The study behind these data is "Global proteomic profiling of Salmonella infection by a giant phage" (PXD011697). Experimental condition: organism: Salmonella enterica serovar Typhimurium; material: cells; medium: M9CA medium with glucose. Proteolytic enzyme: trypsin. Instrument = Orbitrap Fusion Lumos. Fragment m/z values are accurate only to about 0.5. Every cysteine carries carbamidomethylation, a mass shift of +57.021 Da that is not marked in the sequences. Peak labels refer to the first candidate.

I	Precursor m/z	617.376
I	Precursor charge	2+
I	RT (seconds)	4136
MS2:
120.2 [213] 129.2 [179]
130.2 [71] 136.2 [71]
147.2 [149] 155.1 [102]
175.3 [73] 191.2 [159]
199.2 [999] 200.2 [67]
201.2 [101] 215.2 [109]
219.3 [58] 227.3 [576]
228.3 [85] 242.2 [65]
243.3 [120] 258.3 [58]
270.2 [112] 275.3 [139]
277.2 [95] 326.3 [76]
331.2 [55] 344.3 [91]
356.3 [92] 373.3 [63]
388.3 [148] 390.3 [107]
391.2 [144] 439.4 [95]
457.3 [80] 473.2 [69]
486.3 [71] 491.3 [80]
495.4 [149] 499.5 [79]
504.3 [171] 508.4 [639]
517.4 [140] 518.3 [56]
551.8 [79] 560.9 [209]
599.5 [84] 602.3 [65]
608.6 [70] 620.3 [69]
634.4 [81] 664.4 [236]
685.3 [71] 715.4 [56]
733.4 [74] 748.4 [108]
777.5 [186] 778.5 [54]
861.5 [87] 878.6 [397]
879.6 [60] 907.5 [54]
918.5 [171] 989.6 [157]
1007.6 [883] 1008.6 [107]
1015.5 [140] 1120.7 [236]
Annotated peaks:
- a2, 199.2
- y8, 1007.6
- b2, 227.3
- y7, 878.6
- y9, 1120.7
- y5, 664.4
- Imm-F, 120.2
- y9 2+, 560.9
- y6, 777.5
- y1-H2O, 129.2
- y8 2+, 504.3
- y8-H2O, 989.6
- y1, 147.2
- y8-H2O 2+, 495.4
- y3, 388.3
- y4, 517.4
- y2, 275.3
- y8 isotope, 1008.6
- b3, 356.3
- y7-NH3, 861.5
- b4, 457.3
- y4-H2O, 499.5
- prec-H2O 2+, 608.6
- y7 isotope, 879.6
- y2-NH3, 258.3
- y4 isotope, 518.3
- y6 isotope, 778.5
Possible peptides:
1. ILETLFEIKK (confidence 0.99)
Modifications: none; Theoretical neutral mass: 1232.7380 Da; Cleavages seen: 9 of 9; Observed mass: 1232.737 Da